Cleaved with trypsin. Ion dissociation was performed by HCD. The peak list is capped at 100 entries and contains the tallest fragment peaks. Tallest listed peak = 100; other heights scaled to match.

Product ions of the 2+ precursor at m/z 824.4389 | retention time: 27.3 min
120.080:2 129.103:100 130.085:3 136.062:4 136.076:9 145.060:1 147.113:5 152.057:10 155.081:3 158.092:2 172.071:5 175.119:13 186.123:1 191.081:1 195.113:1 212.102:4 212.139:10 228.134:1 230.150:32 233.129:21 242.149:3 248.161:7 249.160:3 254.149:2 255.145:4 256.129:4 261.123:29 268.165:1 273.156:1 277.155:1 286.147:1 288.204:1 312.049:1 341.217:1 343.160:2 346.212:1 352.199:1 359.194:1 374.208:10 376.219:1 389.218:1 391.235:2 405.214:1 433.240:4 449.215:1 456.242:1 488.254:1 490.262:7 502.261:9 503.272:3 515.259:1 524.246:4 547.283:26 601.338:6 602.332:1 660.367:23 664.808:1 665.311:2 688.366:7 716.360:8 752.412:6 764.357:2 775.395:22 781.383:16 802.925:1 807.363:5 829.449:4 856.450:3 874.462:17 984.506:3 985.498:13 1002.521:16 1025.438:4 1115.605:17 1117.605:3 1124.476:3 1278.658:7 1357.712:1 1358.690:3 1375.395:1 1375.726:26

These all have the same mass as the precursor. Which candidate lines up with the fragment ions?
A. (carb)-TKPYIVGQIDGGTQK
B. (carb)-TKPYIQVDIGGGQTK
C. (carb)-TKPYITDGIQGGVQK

B fits best. The number of matched b and y ions is 12 for A, 17 for B and 9 for C.

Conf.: 0.99
What each peak is: 129.10 -> y1-H2O | 230.15 -> y2-H2O | 261.12 -> PY internal | 1375.73 -> y13 | 547.28 -> y6 | 660.37 -> y7 | 775.40 -> y8 | 233.13 -> PY-CO internal | 874.46 -> y9 | 1115.61 -> y11 | 1002.52 -> y10 | 985.50 -> y10-NH3 | 374.21 -> PYI internal | 136.08 -> imm. Y | 716.36 -> PYIQVD internal | 490.26 -> y5 | 688.37 -> y13++ | 248.16 -> y2 | 1278.66 -> y12 | 752.41 -> y14++ | 601.34 -> PYIQV internal | 147.11 -> y1 | 172.07 -> GGG internal | 256.13 -> b2-NH3 | 255.15 -> b2-H2O | 433.24 -> y4 | 242.15 -> IQ internal | 984.51 -> y10-H2O | 249.16 -> YI-CO internal | 856.45 -> b7-NH3 | 1358.69 -> y13-NH3 | 130.09 -> y1-NH3 | 343.16 -> QVD internal | 405.21 -> YIQ internal | 389.22 -> KPY internal | 359.19 -> y3-NH3 | 1357.71 -> y13-H2O | 352.20 -> b3-H2O | 376.22 -> y3 | 228.13 -> QV internal | 145.06 -> b1 | 515.26 -> b4-H2O | 456.24 -> IQVD internal | 273.16 -> b2 | 277.16 -> YI internal | 341.22 -> IQV internal